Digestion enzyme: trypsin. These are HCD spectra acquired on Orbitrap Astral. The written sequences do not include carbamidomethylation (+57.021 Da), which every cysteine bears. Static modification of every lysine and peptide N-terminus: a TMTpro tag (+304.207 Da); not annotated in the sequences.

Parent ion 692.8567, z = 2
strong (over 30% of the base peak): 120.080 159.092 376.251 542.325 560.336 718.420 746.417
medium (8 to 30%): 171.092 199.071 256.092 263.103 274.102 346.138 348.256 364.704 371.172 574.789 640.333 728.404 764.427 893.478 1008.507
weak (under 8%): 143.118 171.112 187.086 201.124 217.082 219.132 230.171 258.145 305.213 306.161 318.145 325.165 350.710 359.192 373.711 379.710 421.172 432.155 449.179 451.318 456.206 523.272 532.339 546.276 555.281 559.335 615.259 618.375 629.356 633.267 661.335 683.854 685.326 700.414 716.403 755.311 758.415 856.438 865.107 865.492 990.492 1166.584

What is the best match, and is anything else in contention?
APSWFDTGLS
Estimated confidence: 0.99

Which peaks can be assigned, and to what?
219.132 [y2], 376.251 [b1], 560.336 [b3], 746.417 [b4], 893.478 [b5], 1008.507 [b6], 1166.584 [b8], 201.124 [y2-H2O], 258.145 [y3-H2O], 359.192 [y4-H2O], 542.325 [b3-H2O], 728.404 [b4-H2O], 990.492 [b6-H2O], 348.256 [a1], 532.339 [a3], 718.420 [a4], 865.492 [a5], 683.854 [precursor-H2O^2], 143.118 [int(GL-CO)], 171.112 [int(GL)], 199.071 [int(DT-H2O)], 217.082 [int(DT)], 256.092 [int(DTG-H2O)], 263.103 [int(FD)], 274.102 [int(DTG)], 371.172 [int(PSW)], 421.172 [int(FDTG)], 449.179 [int(WFD)], 633.267 [int(PSWFD)], 120.080 [imm. F], 159.092 [imm. W], 305.213 [intact tag]